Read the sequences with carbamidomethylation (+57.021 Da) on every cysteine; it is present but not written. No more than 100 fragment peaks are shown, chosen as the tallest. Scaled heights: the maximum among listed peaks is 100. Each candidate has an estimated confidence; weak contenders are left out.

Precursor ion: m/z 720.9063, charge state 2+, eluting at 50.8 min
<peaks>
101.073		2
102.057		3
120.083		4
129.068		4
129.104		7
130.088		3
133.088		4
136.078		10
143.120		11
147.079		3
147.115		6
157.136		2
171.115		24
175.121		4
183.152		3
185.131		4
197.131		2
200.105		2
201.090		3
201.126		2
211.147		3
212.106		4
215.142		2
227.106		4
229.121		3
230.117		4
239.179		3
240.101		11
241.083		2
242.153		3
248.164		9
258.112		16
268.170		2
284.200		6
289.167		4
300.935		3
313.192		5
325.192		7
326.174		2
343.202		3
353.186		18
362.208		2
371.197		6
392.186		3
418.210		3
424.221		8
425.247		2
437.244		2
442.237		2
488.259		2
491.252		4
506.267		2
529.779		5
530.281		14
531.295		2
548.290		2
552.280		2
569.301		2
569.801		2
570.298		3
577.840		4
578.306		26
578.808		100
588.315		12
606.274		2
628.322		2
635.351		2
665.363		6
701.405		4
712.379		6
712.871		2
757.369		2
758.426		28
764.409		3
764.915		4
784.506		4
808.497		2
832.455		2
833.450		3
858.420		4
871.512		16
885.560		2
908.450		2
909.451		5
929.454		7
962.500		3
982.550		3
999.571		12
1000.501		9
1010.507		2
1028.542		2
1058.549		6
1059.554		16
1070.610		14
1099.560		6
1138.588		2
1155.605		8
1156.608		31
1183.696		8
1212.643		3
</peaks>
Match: EQLAQLGLGLENR
Match probability: 0.99
Other contenders: -
Mods: none
Molecular formula: C61H105N19O21
Theoretical neutral mass: 1439.7732 Da
Explained intensity: 30%
Cleavages seen: 11 of 12
Precursor neutral mass: 1439.798 Da
Explained peaks:
imm(Q)	101.073
a1	102.057
y1	175.121
a2	230.117
b2-H2O	240.101
b2-NH3	241.083
b2	258.112
y2	289.167
int. QLA	313.192
a3	343.202
b3-H2O	353.186
b3	371.197
y3	418.210
b4-H2O	424.221
b4	442.237
y4	531.295
b5-H2O	552.280
b5	570.298
y5	588.315
y6	701.405
y7	758.426
y8	871.512
y9-NH3	982.550
y9	999.571
y10	1070.610
y11	1183.696
Probable second peptide in the scan: AVIPPELLDNETK (2+, m/z 719.90): y1 147.115, b2 171.115, y2 248.164, b3 284.200, y4 491.252, y7 832.455, y9 1058.549, y10 1155.605

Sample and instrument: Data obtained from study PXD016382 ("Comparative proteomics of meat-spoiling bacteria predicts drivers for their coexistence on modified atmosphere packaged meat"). Proteolysis: trypsin. The mass spectrometer used was Q Exactive HF-X, with HCD as the fragmentation method.